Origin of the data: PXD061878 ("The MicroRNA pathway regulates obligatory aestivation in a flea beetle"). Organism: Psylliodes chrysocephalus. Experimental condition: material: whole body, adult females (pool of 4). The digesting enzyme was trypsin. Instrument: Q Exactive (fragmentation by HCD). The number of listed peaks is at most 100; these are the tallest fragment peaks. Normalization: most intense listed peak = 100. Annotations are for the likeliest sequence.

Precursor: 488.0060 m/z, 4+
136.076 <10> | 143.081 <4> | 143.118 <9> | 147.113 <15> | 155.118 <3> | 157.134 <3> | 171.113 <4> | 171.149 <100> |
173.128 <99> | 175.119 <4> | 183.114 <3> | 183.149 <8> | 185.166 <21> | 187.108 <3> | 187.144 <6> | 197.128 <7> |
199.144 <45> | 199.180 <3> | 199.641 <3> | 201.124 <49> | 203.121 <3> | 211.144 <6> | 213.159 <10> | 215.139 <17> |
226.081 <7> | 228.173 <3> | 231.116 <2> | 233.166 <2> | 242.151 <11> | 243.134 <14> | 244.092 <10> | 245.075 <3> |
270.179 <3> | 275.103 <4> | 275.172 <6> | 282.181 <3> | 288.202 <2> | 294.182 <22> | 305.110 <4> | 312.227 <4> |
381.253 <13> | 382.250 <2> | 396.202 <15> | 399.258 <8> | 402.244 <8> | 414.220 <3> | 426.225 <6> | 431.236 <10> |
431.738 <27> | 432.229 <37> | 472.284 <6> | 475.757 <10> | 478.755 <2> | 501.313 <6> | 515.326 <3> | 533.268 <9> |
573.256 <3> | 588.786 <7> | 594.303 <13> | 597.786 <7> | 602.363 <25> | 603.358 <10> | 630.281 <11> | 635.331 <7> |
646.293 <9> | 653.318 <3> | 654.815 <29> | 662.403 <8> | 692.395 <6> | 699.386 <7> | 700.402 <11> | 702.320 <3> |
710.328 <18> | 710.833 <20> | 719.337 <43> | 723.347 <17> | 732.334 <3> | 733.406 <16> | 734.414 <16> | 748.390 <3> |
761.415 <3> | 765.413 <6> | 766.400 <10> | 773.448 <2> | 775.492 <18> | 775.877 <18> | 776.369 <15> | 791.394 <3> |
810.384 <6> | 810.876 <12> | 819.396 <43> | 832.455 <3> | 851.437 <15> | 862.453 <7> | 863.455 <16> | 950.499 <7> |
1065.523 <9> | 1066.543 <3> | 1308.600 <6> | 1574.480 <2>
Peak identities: y1 at 147.113, y2 at 294.182, y3 at 431.236, y4 at 594.303, y5 at 723.347, y6 at 851.437, y6^2 at 426.225, y7 at 950.499, y7^2 at 475.757, y8 at 1065.523, y8^2 at 533.268, y9^2 at 597.786, y10 at 1308.600, y10^2 at 654.815, y11^2 at 719.337, y12^2 at 775.877, y13^2 at 819.396, b2 at 199.144, b3 at 312.227, b4 at 399.258, y3-NH3 at 414.220, y9-H2O^2 at 588.786, y10-NH3^2 at 646.293, y11-H2O^2 at 710.328, y11-NH3^2 at 710.833, y13-H2O^2 at 810.384, y13-NH3^2 at 810.876, b4-H2O at 381.253, a2 at 171.149, internal IS-CO at 173.128, internal IS-H2O at 183.114, internal VI-CO at 185.166, internal IS at 201.124, internal VI at 213.159, internal IE-CO at 215.139, internal EN-H2O at 226.081, internal IE at 243.134, internal EN at 244.092, internal ED at 245.075, imm(Y) at 136.076
Best candidate: VVISIENEDVKEYHFK
Probability correct: 99%
Calculated mass: 1947.9942 Da
Mass error: +0.4 ppm
Share of listed intensity explained: 64%
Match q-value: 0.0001
Protein's organism: Psylliodes chrysocephalus
Measured neutral mass: 1947.995 Da
Stretches of unproven order: none